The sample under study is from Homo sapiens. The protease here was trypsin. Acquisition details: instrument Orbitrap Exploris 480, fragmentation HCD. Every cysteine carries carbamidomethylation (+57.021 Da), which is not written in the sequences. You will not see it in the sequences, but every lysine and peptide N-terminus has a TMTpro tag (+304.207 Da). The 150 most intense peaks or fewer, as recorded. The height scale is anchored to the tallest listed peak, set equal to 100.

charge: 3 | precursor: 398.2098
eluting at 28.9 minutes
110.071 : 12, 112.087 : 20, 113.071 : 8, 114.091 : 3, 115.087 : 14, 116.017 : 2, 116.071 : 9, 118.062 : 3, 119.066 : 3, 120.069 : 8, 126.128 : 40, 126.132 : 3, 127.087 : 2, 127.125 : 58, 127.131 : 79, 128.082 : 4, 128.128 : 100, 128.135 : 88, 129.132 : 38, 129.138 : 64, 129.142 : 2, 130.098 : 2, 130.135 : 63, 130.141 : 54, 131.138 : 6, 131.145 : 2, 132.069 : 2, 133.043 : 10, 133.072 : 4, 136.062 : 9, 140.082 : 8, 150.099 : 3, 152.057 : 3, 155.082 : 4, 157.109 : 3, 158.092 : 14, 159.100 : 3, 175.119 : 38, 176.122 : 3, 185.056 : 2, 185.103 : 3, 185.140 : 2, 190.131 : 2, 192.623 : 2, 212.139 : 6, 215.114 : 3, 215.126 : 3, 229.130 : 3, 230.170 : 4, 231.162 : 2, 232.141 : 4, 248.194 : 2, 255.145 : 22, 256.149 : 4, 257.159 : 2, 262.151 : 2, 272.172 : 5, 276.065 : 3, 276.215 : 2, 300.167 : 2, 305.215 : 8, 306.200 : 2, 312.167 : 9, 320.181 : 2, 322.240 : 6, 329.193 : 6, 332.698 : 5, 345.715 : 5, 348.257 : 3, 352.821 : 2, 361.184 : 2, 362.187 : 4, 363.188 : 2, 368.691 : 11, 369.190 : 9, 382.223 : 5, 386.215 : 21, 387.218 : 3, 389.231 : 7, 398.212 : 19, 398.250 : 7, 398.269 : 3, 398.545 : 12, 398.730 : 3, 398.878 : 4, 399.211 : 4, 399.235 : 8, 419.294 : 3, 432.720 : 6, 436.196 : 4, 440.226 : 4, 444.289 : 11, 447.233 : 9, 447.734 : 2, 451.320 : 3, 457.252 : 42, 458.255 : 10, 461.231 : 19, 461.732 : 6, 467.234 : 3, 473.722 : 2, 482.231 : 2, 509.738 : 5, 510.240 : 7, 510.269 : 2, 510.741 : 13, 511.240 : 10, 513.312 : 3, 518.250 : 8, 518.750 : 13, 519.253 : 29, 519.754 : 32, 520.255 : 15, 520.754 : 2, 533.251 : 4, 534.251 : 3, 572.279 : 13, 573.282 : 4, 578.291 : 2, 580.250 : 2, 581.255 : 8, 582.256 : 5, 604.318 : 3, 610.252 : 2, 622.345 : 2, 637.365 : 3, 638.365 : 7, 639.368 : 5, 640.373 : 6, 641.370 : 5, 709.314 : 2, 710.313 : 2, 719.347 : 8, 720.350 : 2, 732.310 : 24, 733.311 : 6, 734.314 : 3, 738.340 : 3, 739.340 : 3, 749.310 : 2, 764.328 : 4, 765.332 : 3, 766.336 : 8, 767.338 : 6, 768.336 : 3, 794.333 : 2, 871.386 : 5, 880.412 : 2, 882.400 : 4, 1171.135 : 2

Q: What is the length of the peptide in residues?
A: It contains 8 residues.

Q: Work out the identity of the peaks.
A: 112.087 immonium R-NH3; 126.128 reporter; 126.132 reporter; 127.125 reporter; 127.131 reporter; 128.128 reporter; 128.135 reporter; 129.132 reporter; 129.138 reporter; 129.142 reporter; 130.135 reporter; 130.141 reporter; 131.138 reporter; 131.145 reporter; 133.043 immonium C(cam); 157.109 y1-H2O; 158.092 y1-NH3; 175.119 y1; 176.122 y1 isotope; 229.130 y5++; 231.162 b1++; 255.145 y2-NH3; 256.149 y2-NH3 isotope; 272.172 y2; 305.215 tag ion; 312.167 y3-NH3; 329.193 y3; 368.691 b3++; 369.190 b3++ isotope; 386.215 y4; 387.218 y4 isotope; 398.212 precursor+++; 398.545 precursor+++ isotope; 398.878 precursor+++ 2nd isotope; 399.211 precursor+++ 3rd isotope; 432.720 b5++; 440.226 y5-NH3; 457.252 y5; 458.255 y5 isotope; 461.231 b6++; 461.732 b6++ isotope; 572.279 y6; 573.282 y6 isotope; 604.318 b2-NH3; 719.347 b3-NH3; 720.350 b3-NH3 isotope; 732.310 y7; 733.311 y7 isotope; 734.314 y7 2nd isotope

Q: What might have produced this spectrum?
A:
1. RCDAGGPR | confident

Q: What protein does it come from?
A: THUMP domain-containing protein 1 (THUMPD1, Q9NXG2), residues 30 to 37.

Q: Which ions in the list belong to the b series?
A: b1, b3, b5 and b6.